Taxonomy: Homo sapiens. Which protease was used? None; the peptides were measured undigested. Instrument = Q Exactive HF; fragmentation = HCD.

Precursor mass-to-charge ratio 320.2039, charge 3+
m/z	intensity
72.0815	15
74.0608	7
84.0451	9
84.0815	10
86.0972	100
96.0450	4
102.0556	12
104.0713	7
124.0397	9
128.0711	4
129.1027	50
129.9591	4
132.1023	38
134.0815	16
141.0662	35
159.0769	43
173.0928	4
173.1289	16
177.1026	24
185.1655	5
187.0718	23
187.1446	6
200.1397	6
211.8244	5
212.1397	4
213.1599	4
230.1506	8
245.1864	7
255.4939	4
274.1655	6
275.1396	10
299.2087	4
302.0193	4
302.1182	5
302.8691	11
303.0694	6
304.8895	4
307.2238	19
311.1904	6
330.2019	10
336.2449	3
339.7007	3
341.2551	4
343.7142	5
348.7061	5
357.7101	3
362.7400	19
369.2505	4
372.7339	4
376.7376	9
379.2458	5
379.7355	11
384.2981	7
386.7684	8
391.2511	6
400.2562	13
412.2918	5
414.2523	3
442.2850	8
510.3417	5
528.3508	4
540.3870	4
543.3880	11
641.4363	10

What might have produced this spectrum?
GETKAKVLL (99%)

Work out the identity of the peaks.
132.1023,y1
245.1864,y2
543.3880,y5
336.2449,y6²⁺
386.7684,y7²⁺
187.0718,b2
357.7101,b7²⁺
414.2523,b8²⁺
442.2850,y8-H2O²⁺
348.7061,b7-H2O²⁺
159.0769,a2
299.2087,internal-AKV
341.2551,internal-KVL
412.2918,internal-AKVL
72.0815,V immonium
74.0608,T immonium
84.0451,E-H2O immonium
84.0815,K-NH3 immonium
86.0972,L/I immonium
102.0556,E immonium

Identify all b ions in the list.
b2, b7 and b8.

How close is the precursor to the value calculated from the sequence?
The expected m/z is 320.2026, making the error +4.2 ppm.